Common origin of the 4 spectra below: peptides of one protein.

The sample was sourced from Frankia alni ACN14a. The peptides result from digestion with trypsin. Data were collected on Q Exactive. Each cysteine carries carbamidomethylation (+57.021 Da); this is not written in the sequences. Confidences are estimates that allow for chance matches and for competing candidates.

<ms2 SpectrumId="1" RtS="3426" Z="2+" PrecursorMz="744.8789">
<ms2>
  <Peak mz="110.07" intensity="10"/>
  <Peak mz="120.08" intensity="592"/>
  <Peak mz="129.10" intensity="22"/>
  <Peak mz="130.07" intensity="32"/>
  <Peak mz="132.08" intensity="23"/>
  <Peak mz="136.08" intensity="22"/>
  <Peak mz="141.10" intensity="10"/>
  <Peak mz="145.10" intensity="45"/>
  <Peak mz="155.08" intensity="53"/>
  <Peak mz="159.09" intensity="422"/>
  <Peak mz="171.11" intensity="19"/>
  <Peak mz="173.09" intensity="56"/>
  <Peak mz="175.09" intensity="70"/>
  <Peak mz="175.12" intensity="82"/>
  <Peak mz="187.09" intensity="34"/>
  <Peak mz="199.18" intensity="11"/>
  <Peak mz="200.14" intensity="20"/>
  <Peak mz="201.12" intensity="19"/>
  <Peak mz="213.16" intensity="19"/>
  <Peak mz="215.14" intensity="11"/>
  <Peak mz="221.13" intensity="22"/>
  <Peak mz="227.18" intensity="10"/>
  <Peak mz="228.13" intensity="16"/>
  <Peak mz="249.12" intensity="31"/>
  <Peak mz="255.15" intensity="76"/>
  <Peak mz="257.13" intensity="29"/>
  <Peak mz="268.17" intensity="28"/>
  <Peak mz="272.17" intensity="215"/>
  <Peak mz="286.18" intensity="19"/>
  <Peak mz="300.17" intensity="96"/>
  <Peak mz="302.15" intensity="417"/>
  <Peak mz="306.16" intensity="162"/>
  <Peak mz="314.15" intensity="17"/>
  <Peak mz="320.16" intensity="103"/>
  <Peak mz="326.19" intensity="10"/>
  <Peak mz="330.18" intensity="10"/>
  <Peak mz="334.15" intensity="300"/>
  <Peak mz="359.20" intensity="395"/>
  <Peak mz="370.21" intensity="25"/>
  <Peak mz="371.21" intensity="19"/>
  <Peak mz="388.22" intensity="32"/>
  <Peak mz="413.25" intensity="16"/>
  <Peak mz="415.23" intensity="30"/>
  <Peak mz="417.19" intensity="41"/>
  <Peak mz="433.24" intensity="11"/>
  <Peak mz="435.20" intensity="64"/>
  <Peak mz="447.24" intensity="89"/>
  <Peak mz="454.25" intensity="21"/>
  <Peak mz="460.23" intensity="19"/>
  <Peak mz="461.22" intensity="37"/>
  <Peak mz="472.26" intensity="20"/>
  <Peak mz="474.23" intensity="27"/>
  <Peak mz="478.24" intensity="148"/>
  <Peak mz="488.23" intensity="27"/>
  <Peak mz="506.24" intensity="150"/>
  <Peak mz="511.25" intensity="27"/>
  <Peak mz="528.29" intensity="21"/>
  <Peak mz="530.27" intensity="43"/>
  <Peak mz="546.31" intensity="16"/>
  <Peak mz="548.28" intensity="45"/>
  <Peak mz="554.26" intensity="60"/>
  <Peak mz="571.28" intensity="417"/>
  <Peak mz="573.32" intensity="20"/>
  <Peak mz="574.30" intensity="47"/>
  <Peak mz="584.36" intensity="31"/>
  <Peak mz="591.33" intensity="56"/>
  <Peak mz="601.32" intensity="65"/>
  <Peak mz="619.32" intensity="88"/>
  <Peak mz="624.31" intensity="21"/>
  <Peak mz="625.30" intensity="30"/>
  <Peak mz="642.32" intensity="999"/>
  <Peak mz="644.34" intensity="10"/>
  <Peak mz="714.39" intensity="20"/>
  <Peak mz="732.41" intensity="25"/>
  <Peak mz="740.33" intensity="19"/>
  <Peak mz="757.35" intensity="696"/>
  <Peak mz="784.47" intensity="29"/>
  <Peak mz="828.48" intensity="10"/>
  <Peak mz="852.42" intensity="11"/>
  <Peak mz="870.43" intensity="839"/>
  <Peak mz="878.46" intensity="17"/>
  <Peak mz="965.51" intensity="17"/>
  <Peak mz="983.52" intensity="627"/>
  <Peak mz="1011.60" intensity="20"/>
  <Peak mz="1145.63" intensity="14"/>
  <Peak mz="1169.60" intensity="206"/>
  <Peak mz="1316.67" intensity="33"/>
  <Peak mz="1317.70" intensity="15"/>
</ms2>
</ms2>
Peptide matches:
- ATFWLLDAPDSPR (very strong, 99%)
Peak annotations: 120.08: F immonium, 145.10: a2, 155.08: b2-H2O, 159.09: W immonium, 173.09: b2, 175.12: y1, 199.18: internal LL-CO, 221.13: internal TF-CO, 227.18: internal LL, 249.12: internal TF, 255.15: y2-NH3, 272.17: y2, 300.17: internal WL, 302.15: b3-H2O, 306.16: internal FW-CO, 320.16: b3, 334.15: internal FW, 359.20: y3, 413.25: internal WLL, 417.19: internal TFW-H2O, 435.20: internal TFW, 447.24: internal FWL, 474.23: y4, 478.24: a4, 488.23: b4-H2O, 506.24: b4, 528.29: internal WLLD, 554.26: y5-NH3, 571.28: y5, 591.33: a5, 601.32: b5-H2O, 619.32: b5, 624.31: y6-H2O, 625.30: y6-NH3, 642.32: y6, 732.41: b6, 740.33: y7-NH3, 757.35: y7, 852.42: y8-H2O, 870.43: y8, 965.51: y9-H2O, 983.52: y9, 1169.60: y10, 1316.67: y11

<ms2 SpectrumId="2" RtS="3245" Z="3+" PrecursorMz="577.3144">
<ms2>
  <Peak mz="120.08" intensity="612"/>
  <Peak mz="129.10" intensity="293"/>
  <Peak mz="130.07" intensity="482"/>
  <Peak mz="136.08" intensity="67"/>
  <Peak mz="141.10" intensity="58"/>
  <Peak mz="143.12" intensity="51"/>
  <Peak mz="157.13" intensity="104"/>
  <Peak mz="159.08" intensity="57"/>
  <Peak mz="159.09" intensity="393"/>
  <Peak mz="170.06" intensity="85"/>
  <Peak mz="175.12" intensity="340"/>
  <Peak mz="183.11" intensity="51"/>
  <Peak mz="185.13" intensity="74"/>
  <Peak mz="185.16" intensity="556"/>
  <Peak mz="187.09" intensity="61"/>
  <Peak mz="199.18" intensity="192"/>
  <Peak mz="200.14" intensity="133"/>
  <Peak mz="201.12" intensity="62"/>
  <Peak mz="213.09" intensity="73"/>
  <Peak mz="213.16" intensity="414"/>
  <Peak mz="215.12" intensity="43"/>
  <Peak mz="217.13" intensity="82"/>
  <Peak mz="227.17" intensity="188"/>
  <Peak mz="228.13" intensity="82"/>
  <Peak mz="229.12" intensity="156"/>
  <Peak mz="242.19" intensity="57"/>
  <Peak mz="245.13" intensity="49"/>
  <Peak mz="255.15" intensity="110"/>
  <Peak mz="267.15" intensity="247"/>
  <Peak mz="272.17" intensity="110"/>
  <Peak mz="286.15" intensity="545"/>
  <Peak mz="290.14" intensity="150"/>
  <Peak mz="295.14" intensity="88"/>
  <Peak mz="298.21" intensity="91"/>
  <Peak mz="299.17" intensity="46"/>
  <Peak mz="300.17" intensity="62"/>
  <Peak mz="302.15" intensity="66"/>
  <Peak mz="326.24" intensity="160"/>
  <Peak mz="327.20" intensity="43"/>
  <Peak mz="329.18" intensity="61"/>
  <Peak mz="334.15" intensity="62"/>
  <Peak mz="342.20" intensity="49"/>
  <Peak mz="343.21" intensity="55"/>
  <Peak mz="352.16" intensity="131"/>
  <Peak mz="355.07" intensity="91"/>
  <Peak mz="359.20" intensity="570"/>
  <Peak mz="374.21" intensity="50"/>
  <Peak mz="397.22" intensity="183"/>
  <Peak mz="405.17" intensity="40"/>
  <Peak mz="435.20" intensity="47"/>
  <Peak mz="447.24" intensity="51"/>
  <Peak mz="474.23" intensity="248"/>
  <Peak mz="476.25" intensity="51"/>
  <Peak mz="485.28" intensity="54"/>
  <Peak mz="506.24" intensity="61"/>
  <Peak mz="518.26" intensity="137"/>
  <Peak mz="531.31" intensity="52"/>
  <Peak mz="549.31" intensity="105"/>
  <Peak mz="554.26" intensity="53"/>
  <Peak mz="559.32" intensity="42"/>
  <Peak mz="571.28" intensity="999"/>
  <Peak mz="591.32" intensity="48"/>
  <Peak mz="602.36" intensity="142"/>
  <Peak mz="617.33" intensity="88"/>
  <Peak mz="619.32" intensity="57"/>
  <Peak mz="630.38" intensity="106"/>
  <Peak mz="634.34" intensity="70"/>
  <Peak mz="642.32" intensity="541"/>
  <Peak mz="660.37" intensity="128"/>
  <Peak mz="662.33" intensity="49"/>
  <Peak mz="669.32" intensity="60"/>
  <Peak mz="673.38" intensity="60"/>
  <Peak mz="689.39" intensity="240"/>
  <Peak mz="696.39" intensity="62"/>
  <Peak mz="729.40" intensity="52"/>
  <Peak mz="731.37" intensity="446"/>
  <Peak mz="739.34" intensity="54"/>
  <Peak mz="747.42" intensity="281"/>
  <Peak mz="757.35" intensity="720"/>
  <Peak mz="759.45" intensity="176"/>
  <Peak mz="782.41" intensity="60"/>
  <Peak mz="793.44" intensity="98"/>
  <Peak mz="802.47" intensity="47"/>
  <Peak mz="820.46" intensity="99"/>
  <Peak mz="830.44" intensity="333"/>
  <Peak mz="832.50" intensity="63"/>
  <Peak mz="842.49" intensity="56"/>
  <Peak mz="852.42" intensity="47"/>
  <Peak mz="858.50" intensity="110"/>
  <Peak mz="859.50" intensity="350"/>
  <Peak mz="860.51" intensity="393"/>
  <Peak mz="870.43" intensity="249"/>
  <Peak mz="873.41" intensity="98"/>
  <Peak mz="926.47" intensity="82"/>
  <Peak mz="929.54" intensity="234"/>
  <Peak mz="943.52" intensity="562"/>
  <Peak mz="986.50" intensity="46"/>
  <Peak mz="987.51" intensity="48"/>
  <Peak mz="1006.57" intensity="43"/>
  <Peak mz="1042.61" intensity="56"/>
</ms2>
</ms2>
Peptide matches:
- IKATFWLLDAPDSPR (very strong, 99%)
Peak annotations: 120.08: F immonium, 159.09: W immonium, 175.12: y1, 199.18: internal LL-CO, 200.14: internal KA, 201.12: internal LD-CO, 213.09: internal PD, 227.17: internal LL, 229.12: internal LD, 242.19: b2, 255.15: y2-NH3, 272.17: y2, 286.15: y5(2+), 334.15: internal FW, 342.20: internal LLD, 359.20: y3, 374.21: b6(2+), 435.20: internal TFW, 447.24: internal FWL, 474.23: y4, 506.24: internal ATFW, 554.26: y5-NH3, 571.28: y5, 642.32: y6, 729.40: b6-H2O, 739.34: y7-H2O, 747.42: b6, 757.35: y7, 832.50: a7, 842.49: b7-H2O, 852.42: y8-H2O, 860.51: b7, 870.43: y8
Further peaks fit a co-eluting peptide: DVKPDNIMFAGDGLLK, charge 3, m/z 578.30; its peaks: 669.32: b6, 673.38: y7, 782.41: b7, 820.46: y8

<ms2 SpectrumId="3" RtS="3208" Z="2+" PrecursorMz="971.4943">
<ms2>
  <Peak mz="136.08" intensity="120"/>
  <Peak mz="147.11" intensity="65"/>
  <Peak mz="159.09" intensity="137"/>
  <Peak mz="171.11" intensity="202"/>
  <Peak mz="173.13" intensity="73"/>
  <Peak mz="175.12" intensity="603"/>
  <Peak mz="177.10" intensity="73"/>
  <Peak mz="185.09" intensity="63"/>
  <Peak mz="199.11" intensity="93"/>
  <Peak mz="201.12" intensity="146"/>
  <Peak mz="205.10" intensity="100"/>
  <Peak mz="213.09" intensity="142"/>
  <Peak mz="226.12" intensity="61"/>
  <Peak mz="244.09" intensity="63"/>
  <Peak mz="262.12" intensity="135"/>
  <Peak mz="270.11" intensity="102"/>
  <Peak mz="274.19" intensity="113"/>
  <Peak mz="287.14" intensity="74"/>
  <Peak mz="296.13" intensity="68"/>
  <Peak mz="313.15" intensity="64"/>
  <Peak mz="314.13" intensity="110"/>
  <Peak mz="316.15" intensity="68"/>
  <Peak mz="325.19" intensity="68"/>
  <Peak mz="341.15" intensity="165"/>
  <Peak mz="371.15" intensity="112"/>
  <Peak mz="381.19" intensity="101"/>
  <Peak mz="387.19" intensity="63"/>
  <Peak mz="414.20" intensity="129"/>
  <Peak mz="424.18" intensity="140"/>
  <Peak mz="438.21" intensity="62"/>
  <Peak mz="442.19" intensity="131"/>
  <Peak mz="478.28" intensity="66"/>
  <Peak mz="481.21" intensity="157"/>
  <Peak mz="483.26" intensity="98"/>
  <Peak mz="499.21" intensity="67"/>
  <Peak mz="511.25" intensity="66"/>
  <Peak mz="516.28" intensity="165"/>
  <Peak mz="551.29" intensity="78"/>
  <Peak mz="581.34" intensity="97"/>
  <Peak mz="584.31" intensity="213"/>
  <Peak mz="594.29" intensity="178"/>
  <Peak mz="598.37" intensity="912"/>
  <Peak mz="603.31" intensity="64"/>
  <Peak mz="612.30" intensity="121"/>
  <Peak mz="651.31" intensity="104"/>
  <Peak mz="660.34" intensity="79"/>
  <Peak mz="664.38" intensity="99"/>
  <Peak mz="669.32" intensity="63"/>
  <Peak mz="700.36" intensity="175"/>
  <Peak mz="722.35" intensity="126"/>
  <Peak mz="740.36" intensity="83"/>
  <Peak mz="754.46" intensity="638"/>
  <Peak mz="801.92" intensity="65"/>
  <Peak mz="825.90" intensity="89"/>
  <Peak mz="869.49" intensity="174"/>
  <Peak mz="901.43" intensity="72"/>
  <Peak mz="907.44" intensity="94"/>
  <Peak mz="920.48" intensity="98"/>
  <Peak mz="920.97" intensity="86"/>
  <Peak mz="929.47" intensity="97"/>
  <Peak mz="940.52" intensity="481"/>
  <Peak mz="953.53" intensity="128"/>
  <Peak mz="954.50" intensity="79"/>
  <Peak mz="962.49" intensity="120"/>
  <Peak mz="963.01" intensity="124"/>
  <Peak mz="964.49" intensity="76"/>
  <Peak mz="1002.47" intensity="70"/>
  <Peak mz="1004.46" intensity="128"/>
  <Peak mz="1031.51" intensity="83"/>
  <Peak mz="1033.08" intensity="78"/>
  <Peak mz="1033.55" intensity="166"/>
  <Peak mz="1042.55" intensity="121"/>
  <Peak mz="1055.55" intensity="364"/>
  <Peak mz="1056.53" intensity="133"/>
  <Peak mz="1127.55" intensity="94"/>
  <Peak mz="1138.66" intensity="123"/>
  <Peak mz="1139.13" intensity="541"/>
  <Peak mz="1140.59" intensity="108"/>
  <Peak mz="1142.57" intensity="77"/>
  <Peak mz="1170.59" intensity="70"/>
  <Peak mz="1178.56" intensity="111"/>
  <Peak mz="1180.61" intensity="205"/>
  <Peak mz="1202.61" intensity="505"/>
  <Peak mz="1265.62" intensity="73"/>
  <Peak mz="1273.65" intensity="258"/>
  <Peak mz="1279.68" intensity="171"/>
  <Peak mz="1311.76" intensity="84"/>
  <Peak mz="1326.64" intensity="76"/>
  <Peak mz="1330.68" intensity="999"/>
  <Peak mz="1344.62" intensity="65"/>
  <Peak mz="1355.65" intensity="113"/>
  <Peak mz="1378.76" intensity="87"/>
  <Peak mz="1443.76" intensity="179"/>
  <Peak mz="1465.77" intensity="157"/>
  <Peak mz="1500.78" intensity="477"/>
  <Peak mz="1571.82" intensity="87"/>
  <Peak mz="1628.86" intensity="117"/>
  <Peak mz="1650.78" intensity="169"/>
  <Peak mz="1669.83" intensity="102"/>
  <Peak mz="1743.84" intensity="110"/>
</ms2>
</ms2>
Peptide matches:
- TPDGAGLGAFDADGVPQVVR (strong, 90%)
Peak annotations: 171.11: a2, 175.12: y1, 185.09: internal PD-CO, 199.11: b2, 213.09: internal PD, 226.12: internal PQ, 244.09: internal DGA, 270.11: internal PDG, 274.19: y2, 296.13: b3-H2O, 314.13: b3, 325.19: internal VPQ, 341.15: internal PDGA, 371.15: b4, 414.20: a5, 424.18: b5-H2O, 442.19: b5, 481.21: b6-H2O, 499.21: b6, 511.25: internal PDGAGL, 581.34: y5-NH3, 584.31: a7, 594.29: b7-H2O, 598.37: y5, 612.30: b7, 651.31: b8-H2O, 669.32: b8, 722.35: b9-H2O, 740.36: b9, 754.46: y7, 869.49: y8, 920.97: y19(2+), 940.52: y9, 962.49: precursor-H2O(2+), 1002.47: b11, 1055.55: y10, 1202.61: y11, 1273.65: y12, 1330.68: y13, 1344.62: b15, 1443.76: y14, 1500.78: y15, 1571.82: y16, 1628.86: y17, 1650.78: b18-H2O, 1743.84: y18

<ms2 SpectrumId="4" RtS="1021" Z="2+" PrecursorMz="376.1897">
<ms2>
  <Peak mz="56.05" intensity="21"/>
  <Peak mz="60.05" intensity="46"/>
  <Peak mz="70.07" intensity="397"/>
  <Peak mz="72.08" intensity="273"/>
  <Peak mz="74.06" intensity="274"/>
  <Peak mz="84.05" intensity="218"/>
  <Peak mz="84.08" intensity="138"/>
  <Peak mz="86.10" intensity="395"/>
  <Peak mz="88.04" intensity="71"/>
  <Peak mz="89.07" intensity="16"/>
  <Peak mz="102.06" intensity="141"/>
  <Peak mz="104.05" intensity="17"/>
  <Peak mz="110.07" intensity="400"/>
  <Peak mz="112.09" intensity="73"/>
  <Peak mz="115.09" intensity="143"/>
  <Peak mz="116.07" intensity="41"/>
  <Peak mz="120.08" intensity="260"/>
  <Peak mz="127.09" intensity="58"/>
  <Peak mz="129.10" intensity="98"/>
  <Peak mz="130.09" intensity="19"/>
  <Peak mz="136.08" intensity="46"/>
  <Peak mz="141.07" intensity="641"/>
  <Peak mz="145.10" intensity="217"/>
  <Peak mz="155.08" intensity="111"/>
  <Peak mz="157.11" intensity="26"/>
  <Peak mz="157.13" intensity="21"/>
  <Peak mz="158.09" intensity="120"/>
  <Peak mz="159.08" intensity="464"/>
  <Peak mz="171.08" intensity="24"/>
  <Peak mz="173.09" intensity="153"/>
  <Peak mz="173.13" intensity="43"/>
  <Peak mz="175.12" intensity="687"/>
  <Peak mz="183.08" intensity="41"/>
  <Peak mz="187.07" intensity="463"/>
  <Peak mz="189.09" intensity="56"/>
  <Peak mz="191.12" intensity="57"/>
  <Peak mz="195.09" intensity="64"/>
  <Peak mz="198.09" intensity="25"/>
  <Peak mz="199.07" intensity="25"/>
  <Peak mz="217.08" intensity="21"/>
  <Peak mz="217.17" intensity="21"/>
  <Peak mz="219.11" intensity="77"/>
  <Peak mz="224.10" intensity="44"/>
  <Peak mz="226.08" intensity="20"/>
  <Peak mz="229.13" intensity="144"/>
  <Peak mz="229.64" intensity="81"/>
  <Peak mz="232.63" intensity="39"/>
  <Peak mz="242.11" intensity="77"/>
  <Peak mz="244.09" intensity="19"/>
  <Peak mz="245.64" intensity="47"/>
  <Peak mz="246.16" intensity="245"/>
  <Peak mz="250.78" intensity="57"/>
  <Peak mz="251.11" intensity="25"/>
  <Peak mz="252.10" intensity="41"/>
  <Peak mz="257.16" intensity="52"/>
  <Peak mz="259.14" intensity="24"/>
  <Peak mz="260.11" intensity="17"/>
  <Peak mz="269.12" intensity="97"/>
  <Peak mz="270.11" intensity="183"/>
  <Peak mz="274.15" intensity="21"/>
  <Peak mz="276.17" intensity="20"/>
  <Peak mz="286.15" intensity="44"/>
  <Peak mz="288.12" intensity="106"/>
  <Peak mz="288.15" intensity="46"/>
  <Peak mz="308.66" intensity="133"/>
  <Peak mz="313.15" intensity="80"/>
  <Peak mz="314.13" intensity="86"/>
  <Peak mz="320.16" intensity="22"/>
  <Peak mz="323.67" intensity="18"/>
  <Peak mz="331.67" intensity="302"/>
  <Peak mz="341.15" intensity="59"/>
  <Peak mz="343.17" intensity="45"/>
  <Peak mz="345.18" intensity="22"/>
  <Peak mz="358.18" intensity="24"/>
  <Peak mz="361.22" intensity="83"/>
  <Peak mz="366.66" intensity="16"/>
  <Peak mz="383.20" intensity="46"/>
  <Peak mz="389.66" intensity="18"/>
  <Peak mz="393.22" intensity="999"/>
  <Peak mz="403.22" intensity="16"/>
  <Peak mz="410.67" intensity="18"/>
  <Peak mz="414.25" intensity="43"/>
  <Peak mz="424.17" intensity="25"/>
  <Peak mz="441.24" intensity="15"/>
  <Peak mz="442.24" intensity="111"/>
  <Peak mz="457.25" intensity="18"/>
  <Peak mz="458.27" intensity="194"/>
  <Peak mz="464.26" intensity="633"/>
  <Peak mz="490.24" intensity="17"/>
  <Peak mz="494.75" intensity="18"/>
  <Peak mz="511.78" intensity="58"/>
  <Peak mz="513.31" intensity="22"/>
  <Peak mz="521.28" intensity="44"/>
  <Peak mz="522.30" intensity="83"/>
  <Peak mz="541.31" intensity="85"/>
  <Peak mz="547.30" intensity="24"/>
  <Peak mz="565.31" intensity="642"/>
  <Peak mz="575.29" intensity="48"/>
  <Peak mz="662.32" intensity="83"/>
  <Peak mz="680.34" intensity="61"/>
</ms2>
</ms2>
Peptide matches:
- ADTAFAR (very strong, 99%)
Peak annotations: 74.06: T immonium, 88.04: D immonium, 112.09: R-NH3 immonium, 120.08: F immonium, 145.10: internal TA-CO, 155.08: internal TA-H2O, 157.11: y1-H2O, 158.09: y1-NH3, 159.08: a2, 173.09: internal TA, 175.12: y1, 187.07: b2, 189.09: internal DT-CO, 191.12: internal AF-CO, 199.07: internal DT-H2O, 217.08: internal DT, 219.11: internal AF, 229.13: y2-NH3, 232.63: y4(2+), 246.16: y2, 270.11: b3-H2O, 274.15: y5-H2O(2+), 288.12: b3, 320.16: internal TAF, 331.67: y6-H2O(2+), 341.15: b4-H2O, 393.22: y3, 464.26: y4, 547.30: y5-H2O, 565.31: y5, 662.32: y6-H2O, 680.34: y6

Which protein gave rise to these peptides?
Glutamine amidotransferase type-2 domain-containing protein (FRAAL6624, Q0RBD9).

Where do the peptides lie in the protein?
IKATFWLLDAPDSPR (14-28), ATFWLLDAPDSPR (16-28), TPDGAGLGAFDADGVPQVVR (34-53), ADTAFAR (60-66).

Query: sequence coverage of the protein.
14% of the protein: 42 of 296 residues.